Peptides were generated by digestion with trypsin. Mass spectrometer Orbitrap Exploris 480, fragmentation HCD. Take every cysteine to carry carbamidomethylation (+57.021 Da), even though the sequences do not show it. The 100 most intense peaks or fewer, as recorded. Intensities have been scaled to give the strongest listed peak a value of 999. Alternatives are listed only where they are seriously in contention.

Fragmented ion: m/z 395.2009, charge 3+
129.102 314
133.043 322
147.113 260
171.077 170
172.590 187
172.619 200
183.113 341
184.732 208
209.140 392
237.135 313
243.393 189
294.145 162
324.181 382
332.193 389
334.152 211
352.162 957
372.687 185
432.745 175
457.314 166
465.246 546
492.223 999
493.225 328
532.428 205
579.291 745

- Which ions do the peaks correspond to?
  y1 +K at 147.113 | y3 +GQ at 332.193 | y4 +C at 492.223 | b2 +HV at 237.135 | b3 +D at 352.162 | b4 +L at 465.246 | b5 +N at 579.291 | y1-H2O at 129.102 | b3-H2O at 334.152 | a2 at 209.140 | Imm-C(cam) at 133.043 | y4 isotope at 493.225

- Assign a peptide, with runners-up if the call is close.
  HVDLNICGQK
Posterior probability: 99%